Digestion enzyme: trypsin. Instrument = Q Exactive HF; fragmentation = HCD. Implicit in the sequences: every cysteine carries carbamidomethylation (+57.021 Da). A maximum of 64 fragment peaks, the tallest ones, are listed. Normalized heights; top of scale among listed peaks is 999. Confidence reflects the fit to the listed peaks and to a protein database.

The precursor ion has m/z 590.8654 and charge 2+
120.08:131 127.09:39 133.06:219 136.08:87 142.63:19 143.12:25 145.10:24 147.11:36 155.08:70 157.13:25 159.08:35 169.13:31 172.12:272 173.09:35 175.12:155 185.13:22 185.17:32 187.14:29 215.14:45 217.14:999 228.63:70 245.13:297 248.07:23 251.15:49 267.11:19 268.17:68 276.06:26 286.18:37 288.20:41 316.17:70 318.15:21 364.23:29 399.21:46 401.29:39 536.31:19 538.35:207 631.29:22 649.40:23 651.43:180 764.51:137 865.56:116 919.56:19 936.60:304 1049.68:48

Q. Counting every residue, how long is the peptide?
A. Residues: 10.

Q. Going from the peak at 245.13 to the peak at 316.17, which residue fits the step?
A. That is a gap of 71.04, so it matches alanine (A) (residue mass 71.04).

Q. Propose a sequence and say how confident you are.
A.
#1 MLATLIHLLR, near certain

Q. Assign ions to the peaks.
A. 175.12 y1; 288.20 y2; 401.29 y3; 538.35 y4; 651.43 y5; 764.51 y6; 865.56 y7; 936.60 y8; 1049.68 y9; 245.13 b2; 316.17 b3; 919.56 y8-NH3; 399.21 b4-H2O; 217.14 a2; 145.10 int(AT-CO); 155.08 int(AT-H2O); 157.13 int(LA-CO); 173.09 int(AT); 185.13 int(LA); 187.14 int(TL-CO); 215.14 int(TL); 251.15 int(IH); 268.17 int(LAT-H2O); 286.18 int(LAT); 364.23 int(LIH)

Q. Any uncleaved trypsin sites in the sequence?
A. Zero.

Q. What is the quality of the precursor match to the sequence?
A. Calculated m/z: 590.8654; error: +0.1 ppm.

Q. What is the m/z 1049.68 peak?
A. What appears at m/z 1049.68 is y9, namely the last 9 residues (LATLIHLLR), charge 1+.